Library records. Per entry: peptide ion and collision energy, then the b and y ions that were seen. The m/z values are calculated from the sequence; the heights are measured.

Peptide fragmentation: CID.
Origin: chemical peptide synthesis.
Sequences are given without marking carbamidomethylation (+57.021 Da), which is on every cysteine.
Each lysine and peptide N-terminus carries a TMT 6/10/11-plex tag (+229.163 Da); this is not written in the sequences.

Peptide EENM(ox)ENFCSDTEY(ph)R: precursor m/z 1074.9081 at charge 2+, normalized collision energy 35
359.213 ... 13 b1;
418.149 ... 37 y2;
488.255 ... 23 b2;
505.668 ... 2 y7²⁺;
547.191 ... 14 y3;
602.298 ... 17 b3;
648.239 ... 100 y4;
700.745 ... 1 y10²⁺;
749.334 ... 8 b4;
763.266 ... 11 y5;
831.284 ... 3 y12²⁺;
850.298 ... 22 y6;
878.376 ... 23 b5;
895.805 ... 2 y13²⁺;
992.419 ... 23 b6;
1010.328 ... 35 y7;
1139.488 ... 22 b7;
1157.397 ... 21 y8;
1271.440 ... 35 y9;
1299.518 ... 14 b8;
1386.550 ... 5 b9;
1400.482 ... 5 y10;
1501.577 ... 64 b10;
1547.518 ... 6 y11;
1602.625 ... 2 b11;
1661.561 ... 11 y12;
1731.668 ... 17 b12;
1790.603 ... 2 y13;
1974.697 ... 6 b13

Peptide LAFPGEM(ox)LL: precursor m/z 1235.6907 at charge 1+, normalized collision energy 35
343.254 ... 1 b1;
414.291 ... 30 b2;
561.360 ... 86 b3;
658.413 ... 6 b4;
675.338 ... 87 y6;
715.434 ... 5 b5;
822.407 ... 36 y7;
844.477 ... 57 b6;
893.444 ... 9 y8;
991.512 ... 42 b7;
1104.596 ... 100 b8

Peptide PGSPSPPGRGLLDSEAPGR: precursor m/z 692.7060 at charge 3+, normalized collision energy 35
329.193 ... 4 y3;
384.244 ... 2 b2;
400.230 ... 23 y4;
471.276 ... 7 b3;
529.273 ... 1 y5;
531.798 ... 11 b9²⁺;
560.309 ... 1 b10²⁺;
585.815 ... 1 y11²⁺;
616.305 ... 47 y6;
655.361 ... 12 b5;
662.852 ... 4 y13²⁺;
673.393 ... 6 b12²⁺;
711.378 ... 4 y14²⁺;
731.332 ... 100 y7;
754.894 ... 2 y15²⁺;
774.423 ... 2 b14²⁺;
803.421 ... 16 y16²⁺;
838.944 ... 26 b15²⁺;
844.416 ... 4 y8;
846.937 ... 3 y17²⁺;
874.462 ... 23 b16²⁺;
875.448 ... 7 y18²⁺;
906.488 ... 1 b8;
951.500 ... 7 b18²⁺;
957.500 ... 1 y9;
1014.521 ... 6 y10;
1232.695 ... 1 b11

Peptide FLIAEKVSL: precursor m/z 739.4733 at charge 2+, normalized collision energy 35
377.239 ... 41 b1;
490.323 ... 56 b2;
494.816 ... 1 y7²⁺;
580.876 ... 100 b6²⁺;
603.407 ... 51 b3;
630.410 ... 68 b7²⁺;
673.926 ... 57 b8²⁺;
674.444 ... 73 b4;
675.460 ... 43 y4;
803.486 ... 26 b5;
804.503 ... 34 y5;
875.540 ... 64 y6;
988.624 ... 45 y7;
1101.708 ... 39 y8